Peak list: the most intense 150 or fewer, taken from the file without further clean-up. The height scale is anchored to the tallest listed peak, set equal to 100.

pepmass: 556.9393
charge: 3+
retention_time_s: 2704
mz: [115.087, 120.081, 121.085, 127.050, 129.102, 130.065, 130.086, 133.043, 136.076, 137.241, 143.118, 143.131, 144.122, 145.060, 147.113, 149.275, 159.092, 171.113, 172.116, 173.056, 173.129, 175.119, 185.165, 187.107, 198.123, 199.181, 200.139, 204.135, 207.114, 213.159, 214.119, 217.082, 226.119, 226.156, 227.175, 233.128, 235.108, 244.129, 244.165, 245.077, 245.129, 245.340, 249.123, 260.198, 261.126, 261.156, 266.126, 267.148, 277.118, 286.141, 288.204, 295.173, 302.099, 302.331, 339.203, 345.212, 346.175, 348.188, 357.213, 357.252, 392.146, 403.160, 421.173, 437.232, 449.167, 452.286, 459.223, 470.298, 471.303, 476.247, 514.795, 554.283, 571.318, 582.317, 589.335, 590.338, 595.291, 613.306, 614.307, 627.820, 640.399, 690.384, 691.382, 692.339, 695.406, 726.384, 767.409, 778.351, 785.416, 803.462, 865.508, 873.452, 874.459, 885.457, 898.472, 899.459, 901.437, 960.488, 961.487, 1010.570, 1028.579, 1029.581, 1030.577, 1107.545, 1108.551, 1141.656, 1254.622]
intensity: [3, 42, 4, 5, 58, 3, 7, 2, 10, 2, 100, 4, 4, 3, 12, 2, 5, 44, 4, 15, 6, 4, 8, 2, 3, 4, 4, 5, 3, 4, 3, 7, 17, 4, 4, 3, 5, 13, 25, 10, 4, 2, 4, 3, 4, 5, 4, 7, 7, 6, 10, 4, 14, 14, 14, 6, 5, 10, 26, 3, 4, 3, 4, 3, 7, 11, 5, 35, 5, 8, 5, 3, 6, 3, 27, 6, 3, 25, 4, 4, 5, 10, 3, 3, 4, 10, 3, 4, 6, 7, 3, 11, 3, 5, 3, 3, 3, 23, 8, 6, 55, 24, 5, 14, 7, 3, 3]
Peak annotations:
- y1 +K, 147.113
- y2 +G, 204.135
- y3 +G, 261.156
- y4 +S, 348.188
- y5 +Q, 476.247
- y6 +H, 613.306
- y7 +I, 726.384
- y8 +F, 873.452
- y8²⁺, 437.232
- y9 +S, 960.488
- y10 +F, 1107.545
- y10²⁺, 554.283
- y11 +F, 1254.622
- y11²⁺, 627.820
- y12²⁺ +E, 692.339
- b2 +IG, 171.113
- b3 +D, 286.141
- y1-H2O, 129.102
- y1-NH3, 130.086
- y2-NH3, 187.107
- y3-NH3, 244.129
- y5-NH3, 459.223
- y6-H2O, 595.291
- a2, 143.118
- int GDE, 302.099
- int DEF, 392.146
- int GDEF, 449.167
- immonium F, 120.081
- immonium F isotope, 121.085
- a2 isotope, 144.122
- b2 isotope, 172.116
- y6 isotope, 614.307
- y8 isotope, 874.459
- y9 isotope, 961.487
- y10 isotope, 1108.551
Interpretation: IGDEFFSFIHQSGGK (near certain, 99%)
Mods: none | Calculated monoisotopic mass: 1667.7944 Da | Precursor error: +1.0 ppm | Intensity explained: 47% | Bond coverage: 13 of 14 | Observed mass: 1667.796 Da
Another precursor seems to contribute: AVLDKIPQLTPFTPK (3+), giving y2 244.165, y3 345.212, y5 589.335, b6 640.399, y6 690.384, y7 803.462, b8 865.508, y9 1028.579, y10 1141.656

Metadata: The sample was prepared from Giardia duodenalis assemblage B. Sample details: strain: WBC6; material: trophozoites; genotype: wild type (untransfected); medium: modified TYI-S-33. Peptides were generated by digestion with trypsin. Mass spectrometer: Q Exactive HF. Fragmentation method: HCD.